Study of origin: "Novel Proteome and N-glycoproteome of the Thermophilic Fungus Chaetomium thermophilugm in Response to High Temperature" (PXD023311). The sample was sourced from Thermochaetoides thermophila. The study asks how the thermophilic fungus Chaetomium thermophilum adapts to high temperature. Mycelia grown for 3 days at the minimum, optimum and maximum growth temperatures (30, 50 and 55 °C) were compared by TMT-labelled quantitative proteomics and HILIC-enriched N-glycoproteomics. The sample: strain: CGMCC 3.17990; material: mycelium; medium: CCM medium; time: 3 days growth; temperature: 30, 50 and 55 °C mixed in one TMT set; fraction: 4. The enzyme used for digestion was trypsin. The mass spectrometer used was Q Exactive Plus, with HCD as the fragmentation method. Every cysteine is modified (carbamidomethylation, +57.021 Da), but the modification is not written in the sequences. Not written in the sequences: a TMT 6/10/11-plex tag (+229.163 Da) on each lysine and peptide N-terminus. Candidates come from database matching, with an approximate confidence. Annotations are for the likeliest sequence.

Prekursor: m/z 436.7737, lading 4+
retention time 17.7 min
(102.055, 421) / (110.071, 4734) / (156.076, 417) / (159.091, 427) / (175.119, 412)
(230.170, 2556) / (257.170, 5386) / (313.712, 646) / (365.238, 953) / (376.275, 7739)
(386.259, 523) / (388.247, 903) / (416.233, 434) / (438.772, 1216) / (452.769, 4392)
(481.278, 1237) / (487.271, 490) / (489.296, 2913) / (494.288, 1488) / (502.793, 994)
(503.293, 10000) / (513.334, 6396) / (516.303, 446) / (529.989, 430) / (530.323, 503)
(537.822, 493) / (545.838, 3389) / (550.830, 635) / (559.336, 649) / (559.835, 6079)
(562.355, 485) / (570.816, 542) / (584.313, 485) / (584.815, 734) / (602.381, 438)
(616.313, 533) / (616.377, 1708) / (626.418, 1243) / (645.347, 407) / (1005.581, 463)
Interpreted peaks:
376.275: y1
513.334: y2
257.170: y2 2+
626.418: y3
313.712: y3 2+
388.247: b3 2+
452.769: b4 2+
1005.581: b5
503.293: b5 2+
559.835: b6 2+
616.377: b7 2+
570.816: y8-NH3 2+
494.288: b5-H2O 2+
102.055: E immonium
110.071: H immonium
230.170: intact tag
Suggested sequence: KGMETLLHK [99%]
PTMs: only the fixed ones
Elemental formula: C70[13C]12H141N16[15N]3O19S
Monoisotopic mass: 1743.0685 Da
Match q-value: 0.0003
Protein: RNB domain-containing protein (CTHT_0027950, G0S7F4)
Location: 1002-1010
Observed mass: 1743.066 Da